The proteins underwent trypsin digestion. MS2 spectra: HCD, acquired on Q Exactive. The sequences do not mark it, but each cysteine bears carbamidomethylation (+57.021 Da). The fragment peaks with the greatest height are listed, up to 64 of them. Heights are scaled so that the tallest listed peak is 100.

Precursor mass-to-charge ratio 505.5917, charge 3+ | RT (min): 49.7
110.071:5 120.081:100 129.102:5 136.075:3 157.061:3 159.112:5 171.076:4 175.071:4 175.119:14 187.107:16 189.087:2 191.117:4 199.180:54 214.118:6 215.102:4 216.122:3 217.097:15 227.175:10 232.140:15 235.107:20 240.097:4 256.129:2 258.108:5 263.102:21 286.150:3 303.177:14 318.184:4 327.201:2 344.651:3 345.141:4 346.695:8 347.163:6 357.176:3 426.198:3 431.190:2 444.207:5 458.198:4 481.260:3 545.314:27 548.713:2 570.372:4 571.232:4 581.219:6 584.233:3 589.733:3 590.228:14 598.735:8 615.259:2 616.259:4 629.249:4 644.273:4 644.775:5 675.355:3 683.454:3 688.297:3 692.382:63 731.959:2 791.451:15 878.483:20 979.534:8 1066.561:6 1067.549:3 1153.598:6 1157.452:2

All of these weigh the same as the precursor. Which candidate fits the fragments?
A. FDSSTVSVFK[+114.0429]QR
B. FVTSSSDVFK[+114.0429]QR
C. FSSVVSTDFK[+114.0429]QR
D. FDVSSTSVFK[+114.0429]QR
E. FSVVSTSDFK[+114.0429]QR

It is D, FDVSSTSVFK[+114.0429]QR. Count the b and y ions that match: 8 for A, 6 for B, 6 for C, 11 for D and 6 for E.

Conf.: 0.99
Explained peaks:
ion	m/z
F immonium	120.081
SS-H2O internal	157.061
VS-CO internal	159.112
ST-H2O internal	171.076
SS internal	175.071
y1	175.119
VS internal	187.107
ST internal	189.087
DV internal	215.102
a2	235.107
b2	263.102
y2-NH3	286.150
y2	303.177
y4++	346.695
b4-H2O	431.190
y7-H2O++	481.260
y3	545.314
y4-NH3	675.355
y4	692.382
y5	791.451
y6	878.483
y7	979.534
y8	1066.561
y9	1153.598